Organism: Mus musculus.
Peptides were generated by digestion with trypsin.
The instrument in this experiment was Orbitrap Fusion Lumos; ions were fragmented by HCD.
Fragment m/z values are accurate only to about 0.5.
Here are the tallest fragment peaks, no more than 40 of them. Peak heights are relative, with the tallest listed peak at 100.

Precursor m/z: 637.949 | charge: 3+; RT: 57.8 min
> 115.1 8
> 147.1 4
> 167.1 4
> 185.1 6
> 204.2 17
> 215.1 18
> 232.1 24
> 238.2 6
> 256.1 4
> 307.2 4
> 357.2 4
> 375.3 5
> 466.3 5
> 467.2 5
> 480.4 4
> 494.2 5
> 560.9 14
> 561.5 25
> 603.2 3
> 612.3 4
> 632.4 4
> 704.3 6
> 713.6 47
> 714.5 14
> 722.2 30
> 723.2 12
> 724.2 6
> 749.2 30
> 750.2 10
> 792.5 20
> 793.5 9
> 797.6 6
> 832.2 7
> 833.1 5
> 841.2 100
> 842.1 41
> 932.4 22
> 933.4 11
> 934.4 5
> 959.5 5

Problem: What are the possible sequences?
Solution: AC[Carbamidomethyl]PSAPC[Carbamidomethyl]VHPLPGTC[Carbamidomethyl]C[Carbamidomethyl]K
Estimated probability: 99%

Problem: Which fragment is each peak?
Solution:
- y1, 147.1
- a2, 204.2
- b2, 232.1
- y2, 307.2
- y9³⁺, 357.2
- y15³⁺, 560.9
- y12²⁺, 713.6
- y6, 722.2
- y13²⁺, 749.2
- y14²⁺, 792.5
- y15²⁺, 841.2
- y8, 932.4
- y8+i, 933.4

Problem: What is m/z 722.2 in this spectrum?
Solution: The identity of the m/z 722.2 peak is y6: the last 6 residues (PGTCCK), charge 1+.